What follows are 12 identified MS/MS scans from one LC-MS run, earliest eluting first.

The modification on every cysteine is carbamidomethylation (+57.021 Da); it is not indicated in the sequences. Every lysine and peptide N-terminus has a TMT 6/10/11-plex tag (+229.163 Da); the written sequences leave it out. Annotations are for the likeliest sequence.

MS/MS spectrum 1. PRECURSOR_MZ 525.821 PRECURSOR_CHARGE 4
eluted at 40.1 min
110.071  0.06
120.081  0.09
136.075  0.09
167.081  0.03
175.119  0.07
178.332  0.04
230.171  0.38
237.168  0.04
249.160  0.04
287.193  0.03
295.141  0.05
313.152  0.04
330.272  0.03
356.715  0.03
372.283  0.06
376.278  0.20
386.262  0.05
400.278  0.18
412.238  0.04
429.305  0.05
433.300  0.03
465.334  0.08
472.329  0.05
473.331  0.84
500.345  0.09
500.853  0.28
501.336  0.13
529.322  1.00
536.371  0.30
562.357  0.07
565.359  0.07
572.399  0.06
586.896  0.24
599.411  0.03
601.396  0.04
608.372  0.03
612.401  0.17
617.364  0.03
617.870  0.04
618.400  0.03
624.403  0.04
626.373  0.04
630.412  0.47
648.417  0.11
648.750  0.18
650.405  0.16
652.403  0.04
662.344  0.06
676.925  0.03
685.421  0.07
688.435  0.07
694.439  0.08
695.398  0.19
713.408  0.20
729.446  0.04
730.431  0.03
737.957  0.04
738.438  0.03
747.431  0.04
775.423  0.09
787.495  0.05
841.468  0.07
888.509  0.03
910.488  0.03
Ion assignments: {"y1 +K": 376.28, "y2 +P": 473.33, "y2²⁺": 237.17, "y3 +V": 572.40, "y4²⁺ +K": 465.33, "y5²⁺ +A": 500.85, "y6²⁺ +A": 536.37, "y7²⁺ +T": 586.90, "y8²⁺ +S": 630.41, "y9²⁺ +Q": 694.44, "y10²⁺ +S": 737.96, "b1 +G": 287.19, "b2 +L": 400.28, "b3 +E": 529.32, "b4 +P": 626.37, "b5 +S": 713.41, "b6 +Q": 841.47, "y10-NH3²⁺": 729.45, "b5-H2O": 695.40, "b7-H2O": 910.49, "a2": 372.28, "internal-PSQ-H2O": 295.14, "internal-PSQ": 313.15, "internal-AK": 429.31, "internal-AAK": 500.35, "internal-AAKV": 599.41, "cleaved tag": 230.17}
Potential peptides:
- GLEPSQSTAAKVPK	0.99
Chemical formula: C85[13C]12H165N20[15N]3O27
Cleavages seen: 13 of 13
Stretches of unproven order: none

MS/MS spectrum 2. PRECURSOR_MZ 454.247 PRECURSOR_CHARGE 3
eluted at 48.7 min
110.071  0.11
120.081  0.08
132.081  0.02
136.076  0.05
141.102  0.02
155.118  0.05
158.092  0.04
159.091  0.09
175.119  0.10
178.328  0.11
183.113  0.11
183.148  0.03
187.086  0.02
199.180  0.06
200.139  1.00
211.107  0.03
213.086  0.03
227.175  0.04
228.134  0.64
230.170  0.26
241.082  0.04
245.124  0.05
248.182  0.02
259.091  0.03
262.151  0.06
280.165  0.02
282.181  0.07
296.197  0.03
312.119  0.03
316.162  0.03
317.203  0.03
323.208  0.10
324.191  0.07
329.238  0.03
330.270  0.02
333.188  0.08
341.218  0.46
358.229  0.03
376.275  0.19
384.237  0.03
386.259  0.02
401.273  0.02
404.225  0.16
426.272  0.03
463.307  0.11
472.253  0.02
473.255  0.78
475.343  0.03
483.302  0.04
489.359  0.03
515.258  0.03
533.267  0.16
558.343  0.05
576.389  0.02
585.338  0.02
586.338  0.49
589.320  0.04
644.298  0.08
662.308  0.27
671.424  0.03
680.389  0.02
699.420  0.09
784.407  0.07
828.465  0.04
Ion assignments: {"y1 +R": 175.12, "y2 +S": 262.15, "y3 +A": 333.19, "y4 +A": 404.23, "y5 +E": 533.27, "y6 +E": 662.31, "b2 +GA": 358.23, "b3 +D": 473.26, "b4 +L": 586.34, "b5 +I": 699.42, "b6 +E": 828.47, "y1-NH3": 158.09, "y2-NH3": 245.12, "y3-NH3": 316.16, "y5-H2O": 515.26, "y6-H2O": 644.30, "a4": 558.34, "a5": 671.42, "cleaved tag": 230.17}
Potential peptides:
- GADLIEEAASR	0.99
Chemical formula: C54[13C]4H98N15[15N]O21
Cleavages seen: 9 of 10
Stretches of unproven order: G1-A2

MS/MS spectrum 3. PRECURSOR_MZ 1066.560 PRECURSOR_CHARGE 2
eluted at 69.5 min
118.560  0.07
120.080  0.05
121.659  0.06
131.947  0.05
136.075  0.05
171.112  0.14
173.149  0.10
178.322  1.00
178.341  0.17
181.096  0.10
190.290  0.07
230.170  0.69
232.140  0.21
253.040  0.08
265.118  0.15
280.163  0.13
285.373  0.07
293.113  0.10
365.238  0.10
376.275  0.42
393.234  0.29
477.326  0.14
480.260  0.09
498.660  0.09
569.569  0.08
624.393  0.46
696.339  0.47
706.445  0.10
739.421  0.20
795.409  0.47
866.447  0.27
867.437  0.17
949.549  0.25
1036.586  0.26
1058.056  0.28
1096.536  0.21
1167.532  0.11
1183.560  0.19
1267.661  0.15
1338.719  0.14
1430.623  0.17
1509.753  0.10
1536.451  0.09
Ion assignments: {"y1 +K": 376.28, "y2 +T": 477.33, "y3 +F": 624.39, "y4 +D": 739.42, "y6 +PL": 949.55, "y7 +S": 1036.59, "b1 +Y": 393.23, "b2 +S": 480.26, "b4 +SE": 696.34, "b5 +V": 795.41, "b6 +A": 866.45, "b8 +TE": 1096.54, "b9 +S": 1183.56, "a1": 365.24, "precursor-NH3²⁺": 1058.06, "internal-VA": 171.11, "imm. F": 120.08, "imm. Y": 136.08, "cleaved tag": 230.17}
Potential peptides:
- YSSEVATESPLDFTK	0.99
Chemical formula: C90[13C]8H152N18[15N]2O32
Cleavages seen: 11 of 14
Stretches of unproven order: S3-E4, T7-E8, P10-L11

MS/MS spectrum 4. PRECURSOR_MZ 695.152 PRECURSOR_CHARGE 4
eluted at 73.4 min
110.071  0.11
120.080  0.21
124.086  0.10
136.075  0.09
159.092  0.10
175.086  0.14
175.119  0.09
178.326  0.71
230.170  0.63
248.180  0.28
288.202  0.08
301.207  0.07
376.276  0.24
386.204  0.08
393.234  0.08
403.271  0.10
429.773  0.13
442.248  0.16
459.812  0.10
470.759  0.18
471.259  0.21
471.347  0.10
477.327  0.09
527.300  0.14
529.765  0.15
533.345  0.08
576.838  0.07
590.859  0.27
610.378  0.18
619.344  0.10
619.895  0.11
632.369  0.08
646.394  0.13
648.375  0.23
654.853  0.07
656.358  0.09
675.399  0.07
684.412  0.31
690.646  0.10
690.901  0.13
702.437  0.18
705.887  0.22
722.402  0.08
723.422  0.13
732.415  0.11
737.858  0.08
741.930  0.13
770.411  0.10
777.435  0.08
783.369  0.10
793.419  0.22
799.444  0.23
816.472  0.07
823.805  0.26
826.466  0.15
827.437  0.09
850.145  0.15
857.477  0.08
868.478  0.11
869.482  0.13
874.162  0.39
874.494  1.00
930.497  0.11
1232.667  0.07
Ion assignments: {"y1 +K": 376.28, "y3 +SF": 610.38, "y7²⁺": 619.90, "y8²⁺ +E": 684.41, "y9²⁺ +D": 741.93, "y10²⁺ +D": 799.44, "y12²⁺ +FD": 930.50, "y14³⁺ +KL": 777.44, "y15³⁺ +F": 826.47, "b1 +A": 301.21, "b3²⁺ +FK": 403.27, "b4²⁺ +L": 459.81, "b5²⁺ +F": 533.35, "b6²⁺ +D": 590.86, "b7²⁺ +D": 648.38, "b8²⁺ +D": 705.89, "b9²⁺ +E": 770.41, "b13³⁺": 723.42, "precursor-H2O⁴⁺": 690.65, "precursor-NH3⁴⁺": 690.90, "imm. F": 120.08, "cleaved tag": 230.17}
Potential peptides:
- AFKLFDDDETGKISFK	0.99
Chemical formula: C118[13C]16H209N23[15N]4O35
Cleavages seen: 11 of 15
Stretches of unproven order: T10-I13, S14-F15

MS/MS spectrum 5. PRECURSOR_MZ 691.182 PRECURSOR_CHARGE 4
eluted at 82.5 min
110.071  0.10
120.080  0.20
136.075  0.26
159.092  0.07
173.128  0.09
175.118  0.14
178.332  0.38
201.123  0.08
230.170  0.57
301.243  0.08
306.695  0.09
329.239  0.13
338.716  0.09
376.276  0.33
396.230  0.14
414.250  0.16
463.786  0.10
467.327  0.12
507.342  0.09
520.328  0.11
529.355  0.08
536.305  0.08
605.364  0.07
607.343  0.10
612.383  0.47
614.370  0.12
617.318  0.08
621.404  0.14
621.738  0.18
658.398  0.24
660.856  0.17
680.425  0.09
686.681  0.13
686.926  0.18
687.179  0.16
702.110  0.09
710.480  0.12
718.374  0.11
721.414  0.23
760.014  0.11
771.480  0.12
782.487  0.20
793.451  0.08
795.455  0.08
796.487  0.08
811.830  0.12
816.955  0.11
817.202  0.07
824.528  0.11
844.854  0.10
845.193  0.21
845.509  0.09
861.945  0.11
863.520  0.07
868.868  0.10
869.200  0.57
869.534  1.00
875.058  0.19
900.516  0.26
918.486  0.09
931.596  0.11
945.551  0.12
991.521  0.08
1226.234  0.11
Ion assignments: {"y1 +K": 376.28, "y4²⁺ +SLK": 467.33, "y6²⁺ +KE": 710.48, "y7²⁺ +V": 760.01, "y8²⁺ +E": 824.53, "y9²⁺ +T": 875.06, "y10²⁺ +L": 931.60, "y10³⁺": 621.40, "y12³⁺ +LE": 702.11, "y15³⁺ +SLE": 811.83, "b1 +V": 329.24, "b3 +SL": 529.36, "b4 +E": 658.40, "b5 +L": 771.48, "b6 +E": 900.52, "a1": 301.24, "precursor-H2O⁴⁺": 686.68, "precursor-NH3⁴⁺": 686.93, "cleaved tag": 230.17, "y10³⁺ iso1": 621.74, "precursor-NH3⁴⁺ iso1": 687.18}
Potential peptides:
- VSLELELTEVKESLKK	0.99
Chemical formula: C114[13C]16H225N23[15N]4O36
Cleavages seen: 11 of 15
Stretches of unproven order: S2-L3, K11-E12, S13-K15

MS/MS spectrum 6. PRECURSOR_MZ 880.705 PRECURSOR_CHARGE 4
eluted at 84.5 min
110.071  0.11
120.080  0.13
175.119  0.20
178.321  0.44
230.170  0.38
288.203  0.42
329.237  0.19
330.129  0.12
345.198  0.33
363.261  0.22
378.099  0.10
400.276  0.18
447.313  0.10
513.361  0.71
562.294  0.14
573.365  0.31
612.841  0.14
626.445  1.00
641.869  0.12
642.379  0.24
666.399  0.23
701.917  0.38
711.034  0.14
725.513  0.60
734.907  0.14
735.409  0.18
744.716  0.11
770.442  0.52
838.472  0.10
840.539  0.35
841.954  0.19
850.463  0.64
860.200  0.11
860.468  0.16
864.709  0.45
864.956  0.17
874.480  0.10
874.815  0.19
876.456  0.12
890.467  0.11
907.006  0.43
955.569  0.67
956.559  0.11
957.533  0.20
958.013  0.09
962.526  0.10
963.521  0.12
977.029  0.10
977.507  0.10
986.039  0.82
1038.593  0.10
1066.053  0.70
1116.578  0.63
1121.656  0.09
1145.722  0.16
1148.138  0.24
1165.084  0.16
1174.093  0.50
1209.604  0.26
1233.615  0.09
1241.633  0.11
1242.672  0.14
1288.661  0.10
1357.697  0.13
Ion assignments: {"y1 +R": 175.12, "y6": 562.29, "y9 +KLL": 1145.72, "y9²⁺": 573.37, "y11²⁺ +AD": 666.40, "y12²⁺ +A": 701.92, "y13²⁺ +H": 770.44, "y14²⁺ +C": 850.46, "y15²⁺ +I": 907.01, "y16²⁺ +T": 957.53, "y17²⁺ +G": 986.04, "y18²⁺ +C": 1066.05, "y18³⁺": 711.03, "y19²⁺ +T": 1116.58, "y19³⁺": 744.72, "y20²⁺ +D": 1174.09, "y21²⁺ +A": 1209.60, "b1 +V": 329.24, "b2 +A": 400.28, "b3 +I": 513.36, "b4 +L": 626.45, "b5 +V": 725.51, "b6 +D": 840.54, "b7 +D": 955.57, "b10 +M[+15.9949]AD": 1288.66, "y14-NH3²⁺": 841.95, "y17-H2O²⁺": 977.03, "y20-H2O²⁺": 1165.08, "precursor-CH4SO⁴⁺": 864.71, "precursor-NH3⁴⁺": 876.46, "internal-VDD": 330.13, "internal-DDM[+15.9949]": 378.10, "imm. H": 110.07, "cleaved tag": 230.17, "precursor-CH4SO⁴⁺ iso1": 864.96}
Potential peptides:
- VAILVDDM[+15.9949]ADTCGTICHAADKLLSAGATR	0.99
Chemical formula: C142[13C]8H253N39[15N]2O49S3
Cleavages seen: 21 of 28
Stretches of unproven order: A19-D20, K21-L23, S24-T28

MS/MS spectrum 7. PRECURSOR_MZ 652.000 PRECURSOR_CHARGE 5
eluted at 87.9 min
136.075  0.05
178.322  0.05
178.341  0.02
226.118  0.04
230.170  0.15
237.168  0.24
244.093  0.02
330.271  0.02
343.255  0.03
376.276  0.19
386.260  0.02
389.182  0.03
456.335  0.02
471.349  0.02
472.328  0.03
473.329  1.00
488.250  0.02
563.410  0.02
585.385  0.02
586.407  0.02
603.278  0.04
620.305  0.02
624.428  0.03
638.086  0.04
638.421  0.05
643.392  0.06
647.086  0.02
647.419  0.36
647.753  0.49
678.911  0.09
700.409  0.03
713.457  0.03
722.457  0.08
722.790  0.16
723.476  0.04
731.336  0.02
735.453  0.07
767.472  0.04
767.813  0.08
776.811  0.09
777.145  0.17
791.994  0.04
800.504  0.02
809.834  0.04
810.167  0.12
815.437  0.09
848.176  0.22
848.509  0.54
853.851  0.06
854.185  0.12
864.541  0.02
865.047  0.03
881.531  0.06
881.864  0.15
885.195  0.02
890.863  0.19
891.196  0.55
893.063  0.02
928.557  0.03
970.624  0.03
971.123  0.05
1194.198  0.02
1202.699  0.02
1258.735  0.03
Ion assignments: {"y1 +K": 376.28, "y2 +P": 473.33, "y2²⁺": 237.17, "b1 +I": 343.26, "b2 +L": 456.34, "b3 +E": 585.39, "b4 +D": 700.41, "b5 +D": 815.44, "b7²⁺ +LK": 643.39, "b8²⁺ +A": 678.91, "b9²⁺ +I": 735.45, "b10²⁺ +I": 791.99, "b11²⁺ +K": 970.62, "b11³⁺": 647.42, "b13³⁺ +PQ": 722.46, "b14³⁺ +Y": 776.81, "b15³⁺ +V": 809.83, "b16³⁺ +D": 848.18, "b17³⁺ +Q": 890.86, "internal-PQ": 226.12, "internal-DQ": 244.09, "internal-PQY": 389.18, "internal-LK": 471.35, "internal-PQYV": 488.25, "internal-PQYVD": 603.28, "internal-PQYVDQ": 731.34, "imm. Y": 136.08, "cleaved tag": 230.17, "b11³⁺ iso1": 647.75, "b13³⁺ iso1": 722.79, "b14³⁺ iso1": 777.15, "b16³⁺ iso1": 848.51, "b17³⁺ iso1": 891.20, "b11²⁺ iso1": 971.12}
Potential peptides:
- ILEDDLKAIIKPQYVDQIPK	0.99
Chemical formula: C140[13C]16H259N29[15N]4O40
Cleavages seen: 17 of 19
Stretches of unproven order: L6-K7, P12-Q13

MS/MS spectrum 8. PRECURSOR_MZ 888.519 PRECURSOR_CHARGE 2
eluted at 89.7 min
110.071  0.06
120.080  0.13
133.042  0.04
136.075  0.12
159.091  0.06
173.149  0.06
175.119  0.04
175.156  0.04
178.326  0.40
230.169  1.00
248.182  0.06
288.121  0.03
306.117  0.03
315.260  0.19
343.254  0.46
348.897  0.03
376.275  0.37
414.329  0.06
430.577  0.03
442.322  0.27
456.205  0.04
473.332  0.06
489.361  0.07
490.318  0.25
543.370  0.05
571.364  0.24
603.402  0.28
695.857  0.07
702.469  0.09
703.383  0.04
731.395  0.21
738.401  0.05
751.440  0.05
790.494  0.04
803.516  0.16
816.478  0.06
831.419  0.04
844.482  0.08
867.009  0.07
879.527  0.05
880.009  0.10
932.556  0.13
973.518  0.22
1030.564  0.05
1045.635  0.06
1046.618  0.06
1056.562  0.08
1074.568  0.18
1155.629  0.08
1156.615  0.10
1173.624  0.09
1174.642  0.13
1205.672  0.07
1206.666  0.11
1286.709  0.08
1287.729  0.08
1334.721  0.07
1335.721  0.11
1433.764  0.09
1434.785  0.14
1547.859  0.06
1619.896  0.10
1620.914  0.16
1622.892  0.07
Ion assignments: {"y1 +K": 376.28, "y2 +N": 490.32, "y3 +L": 603.40, "y4 +V": 702.47, "y5 +T": 803.52, "y6 +E": 932.56, "y7 +L": 1045.64, "y8 +C": 1205.67, "y9 +E": 1334.72, "b1 +L": 343.25, "b2 +V": 442.32, "b3 +E": 571.36, "b4 +C": 731.40, "b5 +L": 844.48, "b6 +E": 973.52, "b7 +T": 1074.57, "b9 +VL": 1286.71, "b7-H2O": 1056.56, "b8-H2O": 1155.63, "a1": 315.26, "a2": 414.33, "a3": 543.37, "a5": 816.48, "precursor-NH3²⁺": 880.01, "imm. C(cam)": 133.04, "cleaved tag": 230.17, "y9 iso1": 1335.72}
Potential peptides:
- LVECLETVLNK	0.99
Chemical formula: C73[13C]8H140N16[15N]2O23S
Cleavages seen: 10 of 10
Stretches of unproven order: none

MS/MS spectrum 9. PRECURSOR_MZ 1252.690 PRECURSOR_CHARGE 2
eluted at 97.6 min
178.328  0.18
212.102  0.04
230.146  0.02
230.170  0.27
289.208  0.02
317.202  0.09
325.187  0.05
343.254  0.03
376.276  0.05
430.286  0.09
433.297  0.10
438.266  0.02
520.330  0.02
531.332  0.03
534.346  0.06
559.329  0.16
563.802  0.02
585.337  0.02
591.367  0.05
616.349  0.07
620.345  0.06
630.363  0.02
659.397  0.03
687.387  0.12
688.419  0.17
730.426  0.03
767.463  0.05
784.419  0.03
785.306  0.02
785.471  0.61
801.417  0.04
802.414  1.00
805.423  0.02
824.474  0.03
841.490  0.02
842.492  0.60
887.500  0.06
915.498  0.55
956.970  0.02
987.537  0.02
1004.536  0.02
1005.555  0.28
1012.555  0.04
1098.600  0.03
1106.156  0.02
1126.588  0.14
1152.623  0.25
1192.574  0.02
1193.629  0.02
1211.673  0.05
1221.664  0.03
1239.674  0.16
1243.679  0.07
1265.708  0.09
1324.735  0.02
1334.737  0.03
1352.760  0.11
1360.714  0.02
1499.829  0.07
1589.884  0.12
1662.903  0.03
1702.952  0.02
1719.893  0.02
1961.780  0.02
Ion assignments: {"y1 +K": 376.28, "y2 +G": 433.30, "y3 +T": 534.35, "y4 +G": 591.37, "y5 +P": 688.42, "y6 +P": 785.47, "y7 +G": 842.49, "y8 +Y": 1005.56, "y9 +F": 1152.62, "y10 +L": 1265.71, "y13 +PNL": 1589.88, "b1 +S": 317.20, "b2 +L": 430.29, "b3 +E": 559.33, "b4 +G": 616.35, "b5 +A": 687.39, "b6 +D": 802.41, "b7 +L": 915.50, "b8 +P": 1012.56, "b9 +N": 1126.59, "b10 +L": 1239.67, "b11 +L": 1352.76, "b12 +F": 1499.83, "b13 +Y": 1662.90, "y6-H2O": 767.46, "y7-H2O": 824.47, "y8-H2O": 987.54, "b10-H2O": 1221.66, "a1": 289.21, "a3": 531.33, "a7": 887.50, "a9": 1098.60, "precursor-H2O²⁺": 1243.68, "internal-PN": 212.10, "internal-LPN": 325.19, "internal-PNLLF": 585.34, "cleaved tag": 230.17}
Potential peptides:
- SLEGADLPNLLFYGPPGTGK	0.99
Chemical formula: C110[13C]8H184N24[15N]2O33
Cleavages seen: 19 of 19
Stretches of unproven order: none

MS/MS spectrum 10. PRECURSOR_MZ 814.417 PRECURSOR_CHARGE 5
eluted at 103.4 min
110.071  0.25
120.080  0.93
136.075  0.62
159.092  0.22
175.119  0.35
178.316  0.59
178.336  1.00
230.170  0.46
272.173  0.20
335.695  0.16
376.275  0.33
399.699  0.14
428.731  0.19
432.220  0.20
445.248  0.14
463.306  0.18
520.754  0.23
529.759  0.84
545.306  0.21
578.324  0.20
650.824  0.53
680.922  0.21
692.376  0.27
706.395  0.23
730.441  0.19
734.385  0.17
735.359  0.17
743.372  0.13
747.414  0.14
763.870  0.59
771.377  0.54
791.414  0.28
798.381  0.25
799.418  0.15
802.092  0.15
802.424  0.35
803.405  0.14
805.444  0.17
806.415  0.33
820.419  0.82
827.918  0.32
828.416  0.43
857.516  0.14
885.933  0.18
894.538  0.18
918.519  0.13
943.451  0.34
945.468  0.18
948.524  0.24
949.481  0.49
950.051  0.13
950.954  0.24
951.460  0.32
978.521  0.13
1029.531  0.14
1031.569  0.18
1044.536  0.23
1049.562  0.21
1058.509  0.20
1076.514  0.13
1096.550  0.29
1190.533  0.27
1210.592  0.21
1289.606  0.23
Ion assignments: {"y1 +R": 175.12, "y4 +QAA": 445.25, "y7 +DTH": 798.38, "y7²⁺": 399.70, "y8 +F": 945.47, "y9 +M": 1076.51, "y10 +N": 1190.53, "y11 +V": 1289.61, "b4²⁺": 335.70, "b6²⁺ +AD": 428.73, "b8 +SD": 1058.51, "b8²⁺": 529.76, "b10²⁺ +IE": 650.82, "b17³⁺": 802.09, "b8-H2O²⁺": 520.75, "b12-H2O²⁺": 791.41, "imm. H": 110.07, "imm. F": 120.08, "imm. Y": 136.08, "imm. W": 159.09, "cleaved tag": 230.17, "b17³⁺ iso1": 802.42}
Potential peptides:
- VFHGADSDIEWLQKDFGLYVVNMFDTHQAAR	0.90
Chemical formula: C180[13C]8H277N45[15N]2O52S
Cleavages seen: 12 of 30
Stretches of unproven order: V1-G4, A5-D6, S7-D8, I9-E10, W11-G17, L18-V20, D25-H27, Q28-A30

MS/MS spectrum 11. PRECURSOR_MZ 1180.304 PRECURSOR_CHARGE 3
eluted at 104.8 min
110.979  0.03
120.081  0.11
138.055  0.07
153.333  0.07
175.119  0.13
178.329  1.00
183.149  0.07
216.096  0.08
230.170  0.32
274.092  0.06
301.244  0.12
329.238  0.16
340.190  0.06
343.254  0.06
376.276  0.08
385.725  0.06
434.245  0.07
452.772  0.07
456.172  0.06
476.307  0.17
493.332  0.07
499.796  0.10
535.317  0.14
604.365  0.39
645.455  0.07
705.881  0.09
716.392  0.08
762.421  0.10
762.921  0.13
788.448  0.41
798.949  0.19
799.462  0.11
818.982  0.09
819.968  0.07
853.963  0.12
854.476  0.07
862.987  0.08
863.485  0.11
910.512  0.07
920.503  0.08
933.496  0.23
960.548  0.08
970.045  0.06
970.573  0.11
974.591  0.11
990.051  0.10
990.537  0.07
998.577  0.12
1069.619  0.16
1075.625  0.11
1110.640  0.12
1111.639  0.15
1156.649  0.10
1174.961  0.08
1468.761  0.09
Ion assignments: {"y1 +R": 175.12, "y3 +IK": 645.46, "y6 +AEE": 974.59, "y7 +T": 1075.63, "y11²⁺": 798.95, "y14²⁺ +PGD": 933.50, "y15²⁺ +L": 990.05, "b1 +V": 329.24, "b2 +F": 476.31, "b3 +Q": 604.37, "b5 +PS": 788.45, "b7 +PL": 998.58, "b8 +A": 1069.62, "b9 +S": 1156.65, "a1": 301.24, "imm. F": 120.08, "cleaved tag": 230.17}
Potential peptides:
- VFQPSPLASQFELPGDFFNLTAEEIKR	0.99
Chemical formula: C159[13C]8H254N36[15N]2O46
Cleavages seen: 14 of 26
Stretches of unproven order: P4-S5, P6-L7, Q10-E12, P14-D16, F17-L20, A22-E24, I25-K26

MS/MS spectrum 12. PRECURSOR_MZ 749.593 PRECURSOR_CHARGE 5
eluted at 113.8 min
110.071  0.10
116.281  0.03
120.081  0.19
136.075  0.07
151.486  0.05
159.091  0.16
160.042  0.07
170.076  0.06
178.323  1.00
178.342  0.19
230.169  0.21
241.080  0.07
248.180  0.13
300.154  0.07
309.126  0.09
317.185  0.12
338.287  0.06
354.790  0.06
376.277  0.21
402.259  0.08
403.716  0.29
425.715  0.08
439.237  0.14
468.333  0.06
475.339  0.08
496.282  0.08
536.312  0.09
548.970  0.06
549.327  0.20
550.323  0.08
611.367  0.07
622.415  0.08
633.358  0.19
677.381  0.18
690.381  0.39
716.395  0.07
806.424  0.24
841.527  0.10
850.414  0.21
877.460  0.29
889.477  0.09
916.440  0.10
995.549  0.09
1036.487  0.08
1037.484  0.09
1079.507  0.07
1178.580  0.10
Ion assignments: {"y1 +K": 376.28, "y2 +C": 536.31, "y3 +P": 633.36, "y3²⁺": 317.19, "y4 +G": 690.38, "y5 +C": 850.41, "y5²⁺": 425.72, "y6 +W": 1036.49, "b2 +TA": 402.26, "b3 +F": 549.33, "b4 +Q": 677.38, "b5 +E": 806.42, "b6 +A": 877.46, "internal-ALD": 300.15, "imm. F": 120.08, "imm. W": 159.09, "cleaved tag": 230.17, "y6 iso1": 1037.48}
Potential peptides:
- TAFQEALDAAGDKLVVVDFSATWCGPCK	0.90
Chemical formula: C159[13C]12H266N37[15N]3O49S2
Cleavages seen: 11 of 27
Stretches of unproven order: T1-A2, L7-T22

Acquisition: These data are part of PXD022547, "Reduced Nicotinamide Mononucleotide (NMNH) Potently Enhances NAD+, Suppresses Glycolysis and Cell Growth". Sample source (organism): Homo sapiens. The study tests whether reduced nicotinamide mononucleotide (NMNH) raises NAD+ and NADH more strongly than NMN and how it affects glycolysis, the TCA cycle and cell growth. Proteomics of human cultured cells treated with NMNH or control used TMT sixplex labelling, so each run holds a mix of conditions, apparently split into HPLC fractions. Conditions of this sample: material: cultured cells. The proteins underwent trypsin digestion. Run on Orbitrap Fusion Lumos, fragmented with HCD.